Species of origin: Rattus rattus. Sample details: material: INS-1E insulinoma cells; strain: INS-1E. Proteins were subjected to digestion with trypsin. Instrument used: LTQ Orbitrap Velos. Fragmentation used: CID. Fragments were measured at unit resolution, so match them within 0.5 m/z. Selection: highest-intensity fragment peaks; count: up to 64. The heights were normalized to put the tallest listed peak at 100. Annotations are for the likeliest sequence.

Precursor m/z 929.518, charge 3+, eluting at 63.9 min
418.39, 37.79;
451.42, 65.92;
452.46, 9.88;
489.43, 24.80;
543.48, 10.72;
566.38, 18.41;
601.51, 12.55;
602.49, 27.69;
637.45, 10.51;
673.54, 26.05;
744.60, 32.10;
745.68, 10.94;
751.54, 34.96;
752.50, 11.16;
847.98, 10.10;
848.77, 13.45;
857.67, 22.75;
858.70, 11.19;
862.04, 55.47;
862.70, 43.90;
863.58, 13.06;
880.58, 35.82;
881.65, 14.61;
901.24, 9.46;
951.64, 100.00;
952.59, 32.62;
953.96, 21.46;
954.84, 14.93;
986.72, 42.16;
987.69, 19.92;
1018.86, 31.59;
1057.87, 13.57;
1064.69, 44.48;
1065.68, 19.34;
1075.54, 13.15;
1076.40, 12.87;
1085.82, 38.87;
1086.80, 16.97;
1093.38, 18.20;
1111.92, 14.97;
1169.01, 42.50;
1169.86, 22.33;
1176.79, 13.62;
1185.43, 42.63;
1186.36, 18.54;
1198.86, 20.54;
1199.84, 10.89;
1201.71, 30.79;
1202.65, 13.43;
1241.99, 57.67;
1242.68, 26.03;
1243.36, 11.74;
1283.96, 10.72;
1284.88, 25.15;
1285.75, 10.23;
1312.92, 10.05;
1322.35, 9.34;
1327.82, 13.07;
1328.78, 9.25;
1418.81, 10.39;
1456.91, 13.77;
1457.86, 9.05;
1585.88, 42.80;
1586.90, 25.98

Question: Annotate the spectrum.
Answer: 451.42 y1 +K[iTRAQ8plex] | 566.38 y2 +D | 637.45 y3 +A | 751.54 y4 +N | 880.58 y5 +E | 951.64 y6 +A | 1064.69 y7 +L | 1201.71 y8 +H | 901.24 y13++ | 1057.87 y16++ +ALE | 1093.38 y17++ +A | 1185.43 y19++ +AI | 418.39 b1 +[iTRAQ8plex]-I | 489.43 b2 +A | 602.49 b3 +I | 673.54 b4 +A | 744.60 b5 +A | 857.67 b6 +L | 986.72 b7 +E | 1085.82 b8 +V | 1198.86 b9 +L | 1327.82 b10 +E | 1456.91 b11 +E | 1585.88 b12 +E | 862.04 b13++ +H | 1018.86 b16++ +LAE | 1075.54 b17++ +N | 1169.01 b19++ +AD | 452.46 y1 M+1 | 745.68 b5 M+1 | 752.50 y4 M+1 | 858.70 b6 M+1 | 881.65 y5 M+1 | 952.59 y6 M+1 | 987.69 b7 M+1 | 1065.68 y7 M+1 | 1086.80 b8 M+1 | 1199.84 b9 M+1 | 1202.65 y8 M+1 | 1328.78 b10 M+1 | 1457.86 b11 M+1 | 1586.90 b12 M+1

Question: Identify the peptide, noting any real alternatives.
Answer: [iTRAQ8plex]-IAIAALEVLEEEHLAENADK[iTRAQ8plex]
How sure: near certain, 99%

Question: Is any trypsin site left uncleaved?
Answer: No, none.

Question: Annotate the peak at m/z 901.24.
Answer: The signal at m/z 901.24 corresponds to y13++, namely the last 13 residues (VLEEEHLAENADK), charge 2+.

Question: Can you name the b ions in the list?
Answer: b1, b2, b3, b4, b5, b6, b7, b8, b9, b10, b11, b12, b13, b16, b17 and b19.